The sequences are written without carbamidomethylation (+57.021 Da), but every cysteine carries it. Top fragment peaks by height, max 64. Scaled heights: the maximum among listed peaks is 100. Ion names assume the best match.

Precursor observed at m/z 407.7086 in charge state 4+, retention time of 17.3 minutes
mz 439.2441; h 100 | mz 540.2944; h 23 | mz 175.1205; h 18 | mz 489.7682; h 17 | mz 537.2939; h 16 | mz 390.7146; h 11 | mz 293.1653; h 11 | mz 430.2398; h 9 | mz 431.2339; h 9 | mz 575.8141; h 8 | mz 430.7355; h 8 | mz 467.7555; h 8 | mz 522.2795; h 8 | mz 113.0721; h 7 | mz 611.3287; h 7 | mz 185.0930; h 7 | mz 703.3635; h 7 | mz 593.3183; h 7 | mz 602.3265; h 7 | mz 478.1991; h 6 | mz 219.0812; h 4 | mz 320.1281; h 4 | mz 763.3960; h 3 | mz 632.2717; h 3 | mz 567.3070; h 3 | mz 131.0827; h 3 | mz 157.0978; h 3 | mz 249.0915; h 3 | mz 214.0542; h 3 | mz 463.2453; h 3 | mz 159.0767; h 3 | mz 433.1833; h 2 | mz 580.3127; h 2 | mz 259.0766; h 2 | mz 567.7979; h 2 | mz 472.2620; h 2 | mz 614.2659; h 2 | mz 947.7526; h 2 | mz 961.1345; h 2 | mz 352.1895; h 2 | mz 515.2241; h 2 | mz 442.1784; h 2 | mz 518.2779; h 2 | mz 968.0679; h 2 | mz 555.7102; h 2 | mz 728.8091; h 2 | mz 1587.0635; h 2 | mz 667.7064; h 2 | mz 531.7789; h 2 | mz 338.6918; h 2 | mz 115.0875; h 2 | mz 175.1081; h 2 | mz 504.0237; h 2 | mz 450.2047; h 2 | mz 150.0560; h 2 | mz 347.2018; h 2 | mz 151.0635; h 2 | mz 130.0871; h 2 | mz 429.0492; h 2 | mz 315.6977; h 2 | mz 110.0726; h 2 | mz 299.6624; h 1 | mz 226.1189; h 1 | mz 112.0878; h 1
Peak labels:
175.12  y1 +R
537.29  y5
347.20  y6^2 +R
390.71  y7^2 +S
439.24  y8^2 +P
293.17  y8^3
489.77  y9^2 +T
540.29  y10^2 +T
575.81  y11^2 +A
611.33  y12^2 +A
159.08  b2 +AS
478.20  b5 +TM(ox)A
338.69  y6-NH3^2
763.40  y7-NH3
430.24  y8-H2O^2
430.74  y8-NH3^2
531.78  y10-NH3^2
602.33  y12-H2O^2
632.27  b7-H2O
131.08  a2
450.20  a5
157.10  int(PS-CO)
185.09  int(PS)
219.08  int(M(ox)A)
226.12  int(PAG)
249.09  int(TM(ox))
320.13  int(TM(ox)A)
110.07  Imm-H
112.09  Imm-R-NH3
431.23  y8-NH3^2 iso1
Proposed peptide: ASTM(ox)AATTPSRPAGHR
Conf.: very strong
Modified residues: oxidation on M4
Formula: C65H110N24O23S
Matched intensity: 75%
Bond coverage: 10 of 15
Protein match: Protein CIMAP1D (CIMAP1D, Q3SX64)
Location: 268-283
Species: Homo sapiens
Precursor neutral mass: 1626.805 Da
Residues the ladder does not order: A1-S2, T3-M4, P12-H15

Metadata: The analysed material came from Homo sapiens. The digesting enzyme was trypsin. The fragmentation method was HCD.